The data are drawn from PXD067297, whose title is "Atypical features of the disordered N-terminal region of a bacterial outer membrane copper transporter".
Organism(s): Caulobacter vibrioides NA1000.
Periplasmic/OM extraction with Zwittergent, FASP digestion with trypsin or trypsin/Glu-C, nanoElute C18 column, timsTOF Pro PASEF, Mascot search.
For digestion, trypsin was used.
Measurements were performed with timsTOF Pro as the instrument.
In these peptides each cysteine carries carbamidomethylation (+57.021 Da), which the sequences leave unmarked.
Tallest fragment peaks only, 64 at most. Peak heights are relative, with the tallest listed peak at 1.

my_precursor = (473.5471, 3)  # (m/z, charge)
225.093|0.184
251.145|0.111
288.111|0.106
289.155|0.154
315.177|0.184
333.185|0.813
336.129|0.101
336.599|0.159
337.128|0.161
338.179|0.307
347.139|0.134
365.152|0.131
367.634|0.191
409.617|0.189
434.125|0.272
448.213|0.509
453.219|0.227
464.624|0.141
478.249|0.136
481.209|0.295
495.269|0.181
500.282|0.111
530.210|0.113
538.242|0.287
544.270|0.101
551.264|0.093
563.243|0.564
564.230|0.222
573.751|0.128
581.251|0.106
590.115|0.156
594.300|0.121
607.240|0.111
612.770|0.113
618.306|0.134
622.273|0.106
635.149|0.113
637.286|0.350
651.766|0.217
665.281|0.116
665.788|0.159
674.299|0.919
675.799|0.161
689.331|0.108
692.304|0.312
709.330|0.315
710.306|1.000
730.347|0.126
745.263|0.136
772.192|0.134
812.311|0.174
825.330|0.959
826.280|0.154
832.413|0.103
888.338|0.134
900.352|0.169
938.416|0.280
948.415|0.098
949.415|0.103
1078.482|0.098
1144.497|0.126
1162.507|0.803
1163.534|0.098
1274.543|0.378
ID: AGQSHLDFDDTGR
How sure: confident, 99%
Other contenders: none
Modifications: none; Matched intensity: 59%; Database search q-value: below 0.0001; From protein: Glycosyltransferase (CCNA_01066, A0A0H3C6E6); Residues: 101-113; Specificity: one end was not made by the enzyme; Residues the ladder does not order: G2-Q3, T11-R13
Peak labels: y3-H2O = 315.177, y3 = 333.185, int SHL = 338.179, y6-NH3(2+) = 347.139, y4 = 448.213, a5 = 453.219, b5 = 481.209, y9(2+) = 538.242, y5 = 563.243, b6 = 594.300, y11-NH3(2+) = 637.286, y12-H2O(2+) = 665.281, y12-NH3(2+) = 665.788, y12(2+) = 674.299, b7-NH3 = 692.304, b7 = 709.330, y6 = 710.306, y7 = 825.330, y8 = 938.416, y10-H2O = 1144.497, y10 = 1162.507